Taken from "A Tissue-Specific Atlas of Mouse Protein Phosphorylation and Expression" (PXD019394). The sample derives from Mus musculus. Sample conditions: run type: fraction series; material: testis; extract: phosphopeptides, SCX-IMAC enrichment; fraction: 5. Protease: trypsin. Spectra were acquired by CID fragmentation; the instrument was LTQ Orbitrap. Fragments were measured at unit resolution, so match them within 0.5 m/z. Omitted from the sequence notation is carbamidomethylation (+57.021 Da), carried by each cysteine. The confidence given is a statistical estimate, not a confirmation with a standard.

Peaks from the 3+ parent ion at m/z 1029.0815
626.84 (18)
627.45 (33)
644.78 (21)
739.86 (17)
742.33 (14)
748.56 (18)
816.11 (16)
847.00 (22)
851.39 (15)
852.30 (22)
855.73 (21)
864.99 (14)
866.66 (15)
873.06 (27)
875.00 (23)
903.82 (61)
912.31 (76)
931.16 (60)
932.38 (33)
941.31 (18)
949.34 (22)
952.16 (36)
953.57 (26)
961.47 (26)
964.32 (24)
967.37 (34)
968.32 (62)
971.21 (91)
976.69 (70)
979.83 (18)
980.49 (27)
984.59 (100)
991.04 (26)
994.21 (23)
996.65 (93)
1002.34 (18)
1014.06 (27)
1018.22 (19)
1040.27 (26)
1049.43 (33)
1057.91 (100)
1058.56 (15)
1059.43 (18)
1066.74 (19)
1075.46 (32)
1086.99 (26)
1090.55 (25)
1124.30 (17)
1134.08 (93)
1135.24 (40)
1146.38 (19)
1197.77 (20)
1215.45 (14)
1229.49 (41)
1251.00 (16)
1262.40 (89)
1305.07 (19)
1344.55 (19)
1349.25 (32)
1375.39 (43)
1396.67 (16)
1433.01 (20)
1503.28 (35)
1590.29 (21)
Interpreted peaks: 971.21 y8, 1134.08 y9, 1262.40 y11, 1375.39 y12, 1503.28 y13, 1590.29 y14, 627.45 b6, 852.30 b8, 953.57 b9, 748.56 b15^2, 912.31 b18^2, 941.31 b19^2, 976.69 b20^2, 1057.91 b21^2, 1086.99 b22^2, 1433.01 b27^2, 816.11 y7-H3PO4, 1090.55 b11-NH3, 996.65 parent-H3PO4^3, 1135.24 y9 M+1
Candidates:
- KADNPTPQTPGTSSLSQLGAYGDS(ph)EDS(ph)DS, 60%
- KADNPTPQTPGTSSLSQLGAYGDS(ph)EDSDS(ph), 20%
- KADNPTPQTPGTSSLSQLGAYGDSEDS(ph)DS(ph), 5%
Too few site-determining ions to place the modification firmly.
Species: Mus musculus
Precursor neutral mass: 3084.223 Da